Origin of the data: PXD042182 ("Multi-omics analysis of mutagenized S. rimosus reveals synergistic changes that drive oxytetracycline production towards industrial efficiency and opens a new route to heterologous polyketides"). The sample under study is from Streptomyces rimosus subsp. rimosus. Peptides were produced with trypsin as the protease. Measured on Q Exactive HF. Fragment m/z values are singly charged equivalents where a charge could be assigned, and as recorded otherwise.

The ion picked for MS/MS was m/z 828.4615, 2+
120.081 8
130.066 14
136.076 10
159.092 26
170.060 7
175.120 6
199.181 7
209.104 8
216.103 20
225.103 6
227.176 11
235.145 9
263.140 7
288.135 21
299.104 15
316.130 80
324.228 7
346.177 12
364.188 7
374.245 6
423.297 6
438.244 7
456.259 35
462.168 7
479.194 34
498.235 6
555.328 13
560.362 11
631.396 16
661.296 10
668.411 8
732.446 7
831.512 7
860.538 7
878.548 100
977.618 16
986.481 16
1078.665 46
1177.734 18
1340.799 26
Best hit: WEYVTVPLLVHATK
Assignment confidence: 99%
PTMs: none
Formula: C80H122N18O20
Precursor mass error: +0.1 ppm
Matched intensity: 80%
Backbone bonds with an ion: 8 of 13
From protein: DUF4177 domain-containing protein (SRIMR7_17830, A0ABY3Z1M3)
Precursor neutral mass: 1654.908 Da
Order taken from the database: W1-E2, P7-L8, H11-K14
Peak assignments: 136.076 Y immonium; 159.092 W immonium; 199.181 int LL-CO; 209.104 int HA; 227.176 int LL; 235.145 int YV-CO; 263.140 int YV; 288.135 a2+; 316.130 b2+; 324.228 int PLL; 346.177 int YVT-H2O; 364.188 int YVT; 423.297 int VPLL; 438.244 y4-H2O+; 456.259 y4+; 479.194 b3+; 555.328 y5+; 631.396 int PLLVHA; 661.296 b5-H2O+; 668.411 y6+; 860.538 y8-H2O+; 878.548 y8+; 977.618 y9+; 1078.665 y10+; 1177.734 y11+; 1340.799 y12+